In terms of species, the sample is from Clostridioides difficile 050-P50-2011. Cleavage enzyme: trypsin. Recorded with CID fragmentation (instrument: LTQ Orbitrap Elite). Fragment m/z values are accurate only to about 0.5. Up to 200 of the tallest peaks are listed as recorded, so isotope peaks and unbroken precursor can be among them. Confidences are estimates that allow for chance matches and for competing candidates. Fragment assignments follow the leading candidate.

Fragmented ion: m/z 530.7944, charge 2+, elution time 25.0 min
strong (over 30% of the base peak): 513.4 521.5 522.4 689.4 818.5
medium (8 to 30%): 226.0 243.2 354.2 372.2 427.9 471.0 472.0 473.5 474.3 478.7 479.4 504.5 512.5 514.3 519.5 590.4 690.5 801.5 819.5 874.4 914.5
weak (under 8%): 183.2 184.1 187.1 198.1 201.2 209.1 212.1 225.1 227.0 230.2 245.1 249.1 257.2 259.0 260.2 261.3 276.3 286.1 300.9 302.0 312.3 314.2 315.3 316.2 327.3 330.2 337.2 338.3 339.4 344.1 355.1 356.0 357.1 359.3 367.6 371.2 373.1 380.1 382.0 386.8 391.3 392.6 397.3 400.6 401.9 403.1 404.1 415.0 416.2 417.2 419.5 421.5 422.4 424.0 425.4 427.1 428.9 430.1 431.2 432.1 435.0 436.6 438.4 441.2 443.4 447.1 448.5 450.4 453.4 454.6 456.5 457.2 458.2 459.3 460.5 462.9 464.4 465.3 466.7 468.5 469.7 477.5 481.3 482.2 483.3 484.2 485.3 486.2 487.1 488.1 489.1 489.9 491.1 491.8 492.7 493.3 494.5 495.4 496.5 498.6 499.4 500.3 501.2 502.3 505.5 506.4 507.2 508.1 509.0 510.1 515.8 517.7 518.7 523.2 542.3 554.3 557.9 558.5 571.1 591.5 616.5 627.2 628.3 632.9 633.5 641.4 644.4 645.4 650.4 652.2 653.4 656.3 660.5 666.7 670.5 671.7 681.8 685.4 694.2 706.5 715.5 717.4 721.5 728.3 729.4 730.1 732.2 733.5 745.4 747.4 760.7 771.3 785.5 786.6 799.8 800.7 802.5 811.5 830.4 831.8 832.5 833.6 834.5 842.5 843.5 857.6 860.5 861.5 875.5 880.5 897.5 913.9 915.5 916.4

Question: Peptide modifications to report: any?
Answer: None.

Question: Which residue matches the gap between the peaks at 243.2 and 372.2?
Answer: The residue mass of glutamate (E) is 129.0, which matches the gap of 129.0.

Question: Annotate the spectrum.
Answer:
- 226.0: b2-17
- 243.2: b2
- 260.2: y2
- 354.2: b3-18
- 372.2: b3
- 373.1: b3 13C
- 391.3: y3
- 519.5: y4
- 521.5: precursor-18^2+
- 590.4: y5
- 591.5: y5 13C
- 653.4: b6-17
- 670.5: b6
- 671.7: b6 13C
- 689.4: y6
- 690.5: y6 13C
- 801.5: b7
- 802.5: b7 13C
- 818.5: y7
- 819.5: y7 13C
- 897.5: b8-17
- 914.5: b8
- 915.5: b8 13C

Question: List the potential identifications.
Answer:
* NKEVAQMIK (99%)

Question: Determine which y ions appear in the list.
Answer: y2, y3, y4, y5, y6 and y7.

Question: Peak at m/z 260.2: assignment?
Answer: The annotation at m/z 260.2 is y2, which stands for the last 2 residues (IK), charge 1+.

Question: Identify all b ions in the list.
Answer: b2, b3, b6, b7 and b8.

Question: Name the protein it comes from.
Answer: Phosphoribosylformylglycinamidine synthase (purL, A0AAX3H3P0), residues 504 to 512 (shared; other genes: 2).